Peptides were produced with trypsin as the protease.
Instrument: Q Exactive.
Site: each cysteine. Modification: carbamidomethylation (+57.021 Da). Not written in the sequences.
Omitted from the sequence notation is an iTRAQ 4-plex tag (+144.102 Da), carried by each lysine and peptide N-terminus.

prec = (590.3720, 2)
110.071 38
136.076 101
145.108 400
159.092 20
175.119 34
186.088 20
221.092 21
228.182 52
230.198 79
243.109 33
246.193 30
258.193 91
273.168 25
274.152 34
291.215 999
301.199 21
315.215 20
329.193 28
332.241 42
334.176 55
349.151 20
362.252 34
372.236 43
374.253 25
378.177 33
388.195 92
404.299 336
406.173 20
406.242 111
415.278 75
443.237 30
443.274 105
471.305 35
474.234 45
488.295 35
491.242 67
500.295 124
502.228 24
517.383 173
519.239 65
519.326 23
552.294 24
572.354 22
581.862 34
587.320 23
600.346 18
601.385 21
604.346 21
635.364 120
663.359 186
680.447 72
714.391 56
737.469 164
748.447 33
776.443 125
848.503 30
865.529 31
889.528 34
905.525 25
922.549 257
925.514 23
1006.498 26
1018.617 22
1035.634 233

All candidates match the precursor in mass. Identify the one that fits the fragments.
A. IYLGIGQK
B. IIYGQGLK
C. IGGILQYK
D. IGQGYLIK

Answer: D, IGQGYLIK. Looking at matched b and y ions, we get 4 for A, 6 for B, 7 for C and 14 for D.

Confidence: almost certain
Fragment matches: [(291.215, "y1"), (404.299, "y2"), (517.383, "y3"), (680.447, "y4"), (737.469, "y5"), (865.529, "y6"), (922.549, "y7"), (258.193, "b1"), (315.215, "b2"), (443.274, "b3"), (500.295, "b4"), (663.359, "b5"), (776.443, "b6"), (889.528, "b7"), (848.503, "y6-NH3"), (905.525, "y7-NH3"), (230.198, "a1"), (415.278, "a3"), (635.364, "a5"), (748.447, "a6"), (581.862, "parent-NH3++"), (186.088, "internal GQ"), (221.092, "internal GY"), (243.109, "internal GQG"), (334.176, "internal GYL"), (349.151, "internal QGY"), (406.173, "internal GQGY"), (136.076, "imm Y"), (145.108, "cleaved tag")]